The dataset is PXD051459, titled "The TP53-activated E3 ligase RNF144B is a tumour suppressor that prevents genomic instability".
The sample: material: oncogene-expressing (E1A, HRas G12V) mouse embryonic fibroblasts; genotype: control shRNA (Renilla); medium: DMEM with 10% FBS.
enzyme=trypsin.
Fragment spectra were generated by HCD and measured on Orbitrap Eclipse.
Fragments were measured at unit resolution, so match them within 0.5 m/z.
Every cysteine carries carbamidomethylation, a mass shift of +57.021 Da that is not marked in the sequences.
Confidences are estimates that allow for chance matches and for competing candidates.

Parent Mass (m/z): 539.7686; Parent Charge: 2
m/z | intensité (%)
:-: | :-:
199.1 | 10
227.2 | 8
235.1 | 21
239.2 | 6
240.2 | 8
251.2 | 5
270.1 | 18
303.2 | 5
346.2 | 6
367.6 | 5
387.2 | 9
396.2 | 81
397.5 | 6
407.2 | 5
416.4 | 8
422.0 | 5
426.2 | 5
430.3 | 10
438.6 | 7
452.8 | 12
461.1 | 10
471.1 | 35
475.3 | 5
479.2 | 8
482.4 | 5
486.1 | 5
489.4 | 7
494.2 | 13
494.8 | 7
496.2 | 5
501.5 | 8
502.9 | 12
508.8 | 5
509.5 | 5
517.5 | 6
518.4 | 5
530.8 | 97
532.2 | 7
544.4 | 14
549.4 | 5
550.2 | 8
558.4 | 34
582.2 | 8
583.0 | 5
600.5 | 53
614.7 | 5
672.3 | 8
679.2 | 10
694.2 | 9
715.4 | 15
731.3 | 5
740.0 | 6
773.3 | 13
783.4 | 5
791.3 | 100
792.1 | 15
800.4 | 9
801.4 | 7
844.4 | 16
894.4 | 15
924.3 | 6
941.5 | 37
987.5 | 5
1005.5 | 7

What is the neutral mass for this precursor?
1077.523 Da [(m/z − 1.00728) × 2].

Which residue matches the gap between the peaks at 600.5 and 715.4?
The gap comes to 114.9. The residue that fits is aspartate (D), residue mass 115.0.

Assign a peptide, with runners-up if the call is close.
#1 HPEDPSQIR (confidence 0.99)

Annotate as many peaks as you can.
| m/z | ion |
|---|---|
| 416.4 | y3 |
| 600.5 | y5 |
| 715.4 | y6 |
| 844.4 | y7 |
| 941.5 | y8 |
| 471.1 | y8²⁺ |
| 235.1 | b2 |
| 479.2 | b4 |
| 791.3 | b7 |
| 396.2 | b7²⁺ |
| 452.8 | b8²⁺ |
| 346.2 | b3-H2O |
| 461.1 | b4-H2O |
| 773.3 | b7-H2O |
| 530.8 | parent-H2O²⁺ |

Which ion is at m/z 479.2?
The m/z 479.2 peak is b4, meaning the first 4 residues (HPED), charge 1+.

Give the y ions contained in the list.
y3, y5, y6, y7 and y8.